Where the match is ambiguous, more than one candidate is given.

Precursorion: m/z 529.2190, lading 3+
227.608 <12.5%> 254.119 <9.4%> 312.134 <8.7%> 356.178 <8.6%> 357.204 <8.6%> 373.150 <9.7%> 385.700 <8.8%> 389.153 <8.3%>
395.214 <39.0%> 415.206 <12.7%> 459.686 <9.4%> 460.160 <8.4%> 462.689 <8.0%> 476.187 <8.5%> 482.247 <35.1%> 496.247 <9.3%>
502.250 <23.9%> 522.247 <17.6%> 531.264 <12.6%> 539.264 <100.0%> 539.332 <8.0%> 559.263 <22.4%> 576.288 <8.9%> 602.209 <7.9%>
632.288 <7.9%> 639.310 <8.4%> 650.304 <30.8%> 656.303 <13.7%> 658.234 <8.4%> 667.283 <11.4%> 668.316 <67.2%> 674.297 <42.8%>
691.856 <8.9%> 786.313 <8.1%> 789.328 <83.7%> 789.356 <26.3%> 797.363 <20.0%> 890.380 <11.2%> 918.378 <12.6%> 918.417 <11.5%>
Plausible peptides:
  NRSGSGDDEEGSYGR 0.90
Monoisotopic mass: 1584.6401 Da | Error: -3.1 ppm | Matched intensity: 66% | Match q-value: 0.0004 | Precursor neutral mass: 1584.635 Da | Stretches of unproven order: N1-G4, Y13-R15
Annotated peaks: 395.214 y3, 415.206 b4, 459.686 b9^2, 482.247 y4, 502.250 b5, 522.247 y5-NH3, 539.264 y5, 559.263 b6, 650.304 y6-H2O, 668.316 y6, 674.297 b7, 789.328 b8, 797.363 y7, 918.378 b9

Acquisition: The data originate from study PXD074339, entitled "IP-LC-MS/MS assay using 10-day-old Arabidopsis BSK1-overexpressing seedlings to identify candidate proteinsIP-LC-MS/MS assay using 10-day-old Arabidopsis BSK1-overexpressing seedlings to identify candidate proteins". The sample was taken from Arabidopsis thaliana. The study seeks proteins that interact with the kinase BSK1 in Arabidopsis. Sample details: material: seedlings; time: 10 days; extract: anti-GFP immunoprecipitation. Digestion enzyme: trypsin. Which instrument and fragmentation? timsTOF Pro and CID.